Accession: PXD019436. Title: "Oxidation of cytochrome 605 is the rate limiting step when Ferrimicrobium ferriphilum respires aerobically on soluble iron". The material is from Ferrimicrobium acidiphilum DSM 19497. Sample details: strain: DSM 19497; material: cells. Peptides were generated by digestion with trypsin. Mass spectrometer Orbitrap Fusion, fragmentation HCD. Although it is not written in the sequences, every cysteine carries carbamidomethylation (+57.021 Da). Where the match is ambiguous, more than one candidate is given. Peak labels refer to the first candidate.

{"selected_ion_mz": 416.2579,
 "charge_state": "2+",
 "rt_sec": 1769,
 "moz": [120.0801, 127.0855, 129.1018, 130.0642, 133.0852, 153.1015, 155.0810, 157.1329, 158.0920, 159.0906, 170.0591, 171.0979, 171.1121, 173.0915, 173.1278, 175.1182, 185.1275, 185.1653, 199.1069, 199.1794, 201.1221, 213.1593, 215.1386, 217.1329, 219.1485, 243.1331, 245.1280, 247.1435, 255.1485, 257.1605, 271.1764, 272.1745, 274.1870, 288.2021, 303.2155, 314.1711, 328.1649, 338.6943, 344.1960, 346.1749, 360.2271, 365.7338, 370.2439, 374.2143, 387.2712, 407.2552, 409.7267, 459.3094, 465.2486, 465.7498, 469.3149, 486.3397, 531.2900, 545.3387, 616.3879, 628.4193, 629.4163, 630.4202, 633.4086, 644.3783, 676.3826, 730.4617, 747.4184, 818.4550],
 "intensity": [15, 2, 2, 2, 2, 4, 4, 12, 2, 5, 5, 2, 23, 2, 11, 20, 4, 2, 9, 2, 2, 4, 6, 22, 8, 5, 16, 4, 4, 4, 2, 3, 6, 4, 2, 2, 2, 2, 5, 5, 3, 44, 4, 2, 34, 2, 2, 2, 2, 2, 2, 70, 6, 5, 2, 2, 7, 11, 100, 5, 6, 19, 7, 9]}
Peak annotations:
* 120.08 = imm F
* 158.09 = y1-NH3
* 171.11 = a2
* 175.12 = y1
* 185.17 = int VL-CO
* 199.11 = b2
* 213.16 = int VL
* 217.13 = int PF-CO
* 219.15 = int FV-CO
* 245.13 = int PF
* 247.14 = int FV
* 257.16 = y2-NH3
* 274.19 = y2
* 328.16 = b3-H2O
* 344.20 = int PFV
* 346.17 = b3
* 360.23 = int FVL
* 365.73 = y6++
* 370.24 = y3-NH3
* 387.27 = y3
* 407.26 = precursor-H2O++
* 469.31 = y4-NH3
* 486.34 = y4
* 633.41 = y5
* 730.46 = y6
Proposed peptide: TPFVLVR (confident)
Formula: C40H66N10O9; Monoisotopic mass: 830.5014 Da; Precursor mass error: -0.2 ppm; Explained intensity: 73%; Bonds covered: 6 of 6; From protein: Coenzyme F420:L-glutamate ligase (fbiB, A0A0D8FYH7); Measured neutral mass: 830.501 Da; Order not shown by the fragments: none